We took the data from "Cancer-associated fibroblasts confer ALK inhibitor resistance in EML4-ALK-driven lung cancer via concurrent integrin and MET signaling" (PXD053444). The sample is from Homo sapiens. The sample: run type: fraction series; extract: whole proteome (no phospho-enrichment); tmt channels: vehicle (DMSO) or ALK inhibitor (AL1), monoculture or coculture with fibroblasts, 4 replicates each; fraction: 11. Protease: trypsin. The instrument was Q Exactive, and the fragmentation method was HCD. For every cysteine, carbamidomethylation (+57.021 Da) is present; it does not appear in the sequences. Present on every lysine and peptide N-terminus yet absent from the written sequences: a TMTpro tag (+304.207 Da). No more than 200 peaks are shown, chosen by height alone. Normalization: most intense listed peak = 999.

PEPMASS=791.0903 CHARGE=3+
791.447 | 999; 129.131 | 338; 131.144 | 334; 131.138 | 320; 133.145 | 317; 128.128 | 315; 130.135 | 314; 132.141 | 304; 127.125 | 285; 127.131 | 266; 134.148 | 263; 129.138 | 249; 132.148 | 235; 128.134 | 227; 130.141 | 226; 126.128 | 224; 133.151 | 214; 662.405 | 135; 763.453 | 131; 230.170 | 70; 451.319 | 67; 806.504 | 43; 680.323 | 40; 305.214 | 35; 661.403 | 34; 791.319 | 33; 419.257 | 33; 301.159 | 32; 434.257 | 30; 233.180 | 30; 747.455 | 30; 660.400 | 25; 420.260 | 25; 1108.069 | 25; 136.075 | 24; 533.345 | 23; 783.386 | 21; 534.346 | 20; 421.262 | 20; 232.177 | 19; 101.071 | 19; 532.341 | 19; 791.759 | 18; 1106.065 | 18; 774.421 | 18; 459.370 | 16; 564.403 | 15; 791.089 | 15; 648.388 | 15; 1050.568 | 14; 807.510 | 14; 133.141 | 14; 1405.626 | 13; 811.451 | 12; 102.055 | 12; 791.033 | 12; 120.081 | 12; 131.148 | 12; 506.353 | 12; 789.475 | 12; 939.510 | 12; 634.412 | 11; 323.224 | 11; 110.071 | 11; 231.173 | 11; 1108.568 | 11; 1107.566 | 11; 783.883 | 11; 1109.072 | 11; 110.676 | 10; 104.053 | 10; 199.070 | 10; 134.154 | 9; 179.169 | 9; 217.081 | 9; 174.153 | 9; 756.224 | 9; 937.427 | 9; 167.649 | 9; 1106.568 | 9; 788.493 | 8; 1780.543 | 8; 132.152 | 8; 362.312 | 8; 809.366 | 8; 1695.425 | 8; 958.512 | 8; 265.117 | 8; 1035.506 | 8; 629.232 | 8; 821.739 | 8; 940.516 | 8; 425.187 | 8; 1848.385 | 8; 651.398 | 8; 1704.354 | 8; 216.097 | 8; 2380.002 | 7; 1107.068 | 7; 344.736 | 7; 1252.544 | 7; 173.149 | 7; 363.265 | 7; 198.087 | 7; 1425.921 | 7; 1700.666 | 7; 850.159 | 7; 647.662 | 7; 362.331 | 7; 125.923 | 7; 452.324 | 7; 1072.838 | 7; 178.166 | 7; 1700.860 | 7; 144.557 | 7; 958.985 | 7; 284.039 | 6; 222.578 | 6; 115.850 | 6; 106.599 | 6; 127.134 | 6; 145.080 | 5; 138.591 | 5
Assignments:
101.071: Q immonium
102.055: E immonium
104.053: M immonium
126.128: reporter
127.125: reporter
127.131: reporter
127.134: reporter
128.128: reporter
128.134: reporter
129.131: reporter
129.138: reporter
130.135: reporter
130.141: reporter
131.138: reporter
131.144: reporter
131.148: reporter
132.141: reporter
132.148: reporter
132.152: reporter
133.141: reporter
133.145: reporter
133.151: reporter
134.148: reporter
134.154: reporter
305.214: intact tag
434.257: b1
451.319: y1
452.324: y1 M+1
564.403: y2
680.323: b3
783.386: b10++
783.883: b10++ M+1
788.493: y4-H2O
789.475: y4-NH3
791.089: parent+++
806.504: y4
807.510: y4 M+1
809.366: b4
937.427: b5
Suggested sequence: EMDEQIRLMDQNLK
Reliability: secure
PTMs: only the fixed ones
Elemental formula: C88[13C]14H173N23[15N]4O32S2
Theoretical neutral mass: 2370.2532 Da
Precursor error: -1.8 ppm
Intensity explained: 68%
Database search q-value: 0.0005
Stretches of unproven order: M2-D3, I6-D10, Q11-N12